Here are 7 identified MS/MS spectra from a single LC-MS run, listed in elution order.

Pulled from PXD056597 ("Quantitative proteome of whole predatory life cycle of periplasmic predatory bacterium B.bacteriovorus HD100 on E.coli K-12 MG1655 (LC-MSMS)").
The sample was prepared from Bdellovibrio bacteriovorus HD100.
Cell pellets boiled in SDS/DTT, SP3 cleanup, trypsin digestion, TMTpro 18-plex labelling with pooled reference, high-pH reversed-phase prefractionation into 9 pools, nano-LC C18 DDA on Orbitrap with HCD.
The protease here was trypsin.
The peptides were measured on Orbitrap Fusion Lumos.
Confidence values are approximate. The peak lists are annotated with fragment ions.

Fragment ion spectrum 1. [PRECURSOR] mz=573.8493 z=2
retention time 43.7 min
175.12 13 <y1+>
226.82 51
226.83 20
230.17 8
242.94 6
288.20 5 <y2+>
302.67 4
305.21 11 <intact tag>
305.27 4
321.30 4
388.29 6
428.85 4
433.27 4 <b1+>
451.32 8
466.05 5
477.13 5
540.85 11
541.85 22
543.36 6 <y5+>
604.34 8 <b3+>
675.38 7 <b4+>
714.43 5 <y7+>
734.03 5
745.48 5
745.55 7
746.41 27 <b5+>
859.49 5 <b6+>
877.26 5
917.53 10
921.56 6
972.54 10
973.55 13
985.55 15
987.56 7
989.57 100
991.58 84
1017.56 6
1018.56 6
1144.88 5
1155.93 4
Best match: [+304.2071]-QGNAALLR (90%)
Chemical formula: C43[13C]7H88N14[15N]2O14; Cleavages seen: 6 of 7; Taxon: Bdellovibrio bacteriovorus; Residues whose order the peaks leave open: G2-N3

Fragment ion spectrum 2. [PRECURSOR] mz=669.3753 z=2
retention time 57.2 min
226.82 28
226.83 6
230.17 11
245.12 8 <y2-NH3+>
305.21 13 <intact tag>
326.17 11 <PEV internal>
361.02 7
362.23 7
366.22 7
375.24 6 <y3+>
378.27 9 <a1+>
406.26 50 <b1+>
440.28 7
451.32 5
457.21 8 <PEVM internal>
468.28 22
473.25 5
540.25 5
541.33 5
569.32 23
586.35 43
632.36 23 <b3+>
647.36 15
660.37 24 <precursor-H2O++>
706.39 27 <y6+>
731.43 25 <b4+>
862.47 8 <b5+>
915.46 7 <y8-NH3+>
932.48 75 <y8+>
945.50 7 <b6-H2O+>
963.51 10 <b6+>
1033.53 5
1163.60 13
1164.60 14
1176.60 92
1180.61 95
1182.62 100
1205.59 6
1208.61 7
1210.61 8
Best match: [+304.2071]-TPEVMTLSR (99%)
Chemical formula: C51[13C]7H101N13[15N]2O18S; Cleavages seen: 5 of 8; Taxon: Bdellovibrio bacteriovorus; Residues whose order the peaks leave open: P2-E3, L7-R9

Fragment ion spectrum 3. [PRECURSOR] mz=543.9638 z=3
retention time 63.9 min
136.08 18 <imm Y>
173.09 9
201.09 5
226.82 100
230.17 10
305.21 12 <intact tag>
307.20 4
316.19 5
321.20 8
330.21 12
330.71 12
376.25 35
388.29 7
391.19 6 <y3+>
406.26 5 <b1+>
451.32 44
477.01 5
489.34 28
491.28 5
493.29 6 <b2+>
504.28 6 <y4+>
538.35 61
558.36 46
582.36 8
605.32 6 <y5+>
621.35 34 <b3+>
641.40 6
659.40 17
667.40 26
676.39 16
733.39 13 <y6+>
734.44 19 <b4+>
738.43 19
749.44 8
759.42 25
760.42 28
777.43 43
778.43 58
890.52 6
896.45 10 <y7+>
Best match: [+304.2071]-TSQLYQTLTDR (99%)
Chemical formula: C64[13C]7H117N17[15N]2O24; Cleavages seen: 8 of 10; Taxon: Bdellovibrio bacteriovorus; Residues whose order the peaks leave open: T9-R11

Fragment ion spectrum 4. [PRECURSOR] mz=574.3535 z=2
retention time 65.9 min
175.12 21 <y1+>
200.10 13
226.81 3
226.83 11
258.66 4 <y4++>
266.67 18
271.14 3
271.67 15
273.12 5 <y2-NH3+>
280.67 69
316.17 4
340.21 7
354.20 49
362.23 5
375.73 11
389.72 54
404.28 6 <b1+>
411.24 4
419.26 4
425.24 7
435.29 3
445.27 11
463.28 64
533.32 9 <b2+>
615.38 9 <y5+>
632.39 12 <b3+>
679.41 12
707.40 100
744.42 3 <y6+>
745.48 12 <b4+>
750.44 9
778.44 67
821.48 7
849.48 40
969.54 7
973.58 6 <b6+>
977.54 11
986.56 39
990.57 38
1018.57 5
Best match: [+304.2071]-VEVLIDR (90%)
Chemical formula: C45[13C]7H91N11[15N]2O15; Cleavages seen: 5 of 6; Taxon: Bdellovibrio bacteriovorus; Residues whose order the peaks leave open: I5-D6

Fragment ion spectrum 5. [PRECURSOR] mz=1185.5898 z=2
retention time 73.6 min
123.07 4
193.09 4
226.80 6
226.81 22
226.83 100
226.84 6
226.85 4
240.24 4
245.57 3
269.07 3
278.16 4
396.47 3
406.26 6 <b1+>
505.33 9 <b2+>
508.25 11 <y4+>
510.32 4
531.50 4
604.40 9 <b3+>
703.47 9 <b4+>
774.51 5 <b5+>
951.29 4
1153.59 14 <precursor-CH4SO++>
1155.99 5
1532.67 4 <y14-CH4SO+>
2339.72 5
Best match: [+304.2071]-TVVVAGPENM[+15.9949]NAFPDFADR (90%)
Chemical formula: C98[13C]7H161N25[15N]2O33S; Cleavages seen: 6 of 18; Taxon: Bdellovibrio bacteriovorus; Residues whose order the peaks leave open: G6-D15, F16-R19

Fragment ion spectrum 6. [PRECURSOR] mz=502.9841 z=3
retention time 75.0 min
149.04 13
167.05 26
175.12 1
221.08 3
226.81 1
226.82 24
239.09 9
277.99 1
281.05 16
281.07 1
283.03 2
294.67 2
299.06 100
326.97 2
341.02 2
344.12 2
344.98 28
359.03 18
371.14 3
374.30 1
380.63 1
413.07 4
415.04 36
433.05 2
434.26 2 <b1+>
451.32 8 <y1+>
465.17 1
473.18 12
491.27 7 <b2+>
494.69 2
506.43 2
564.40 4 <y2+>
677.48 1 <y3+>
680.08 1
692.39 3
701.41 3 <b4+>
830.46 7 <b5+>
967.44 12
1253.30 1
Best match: [+304.2071]-EGPIEILK[+304.2071] (90%)
Chemical formula: C57[13C]14H121N11[15N]4O19; Cleavages seen: 6 of 7; Taxon: Bdellovibrio bacteriovorus; Residues whose order the peaks leave open: P3-I4

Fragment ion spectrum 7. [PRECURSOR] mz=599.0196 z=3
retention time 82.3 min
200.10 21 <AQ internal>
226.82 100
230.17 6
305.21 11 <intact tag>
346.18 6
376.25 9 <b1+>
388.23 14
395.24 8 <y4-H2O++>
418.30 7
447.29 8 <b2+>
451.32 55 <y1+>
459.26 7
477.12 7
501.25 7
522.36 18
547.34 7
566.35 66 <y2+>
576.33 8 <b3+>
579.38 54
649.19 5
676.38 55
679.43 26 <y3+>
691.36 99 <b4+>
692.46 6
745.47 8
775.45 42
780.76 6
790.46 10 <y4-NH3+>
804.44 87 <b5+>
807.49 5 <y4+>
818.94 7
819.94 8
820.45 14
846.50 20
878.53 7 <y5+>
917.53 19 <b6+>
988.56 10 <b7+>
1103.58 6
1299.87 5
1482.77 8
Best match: [+304.2071]-AAEDLLAQIDK[+304.2071] (99%)
Chemical formula: C67[13C]14H137N15[15N]4O25; Cleavages seen: 10 of 10; Taxon: Bdellovibrio bacteriovorus; Residues whose order the peaks leave open: none
Probably mixed in: [+304.2071]-LEEVAQELGAK[+304.2071] (3+), giving 522.36 [y2+]; 547.34 [b2+]; 579.38 [y3+]; 676.38 [b3+]; 692.46 [y4+]; 775.45 [b4+]; 1103.58 [b7+]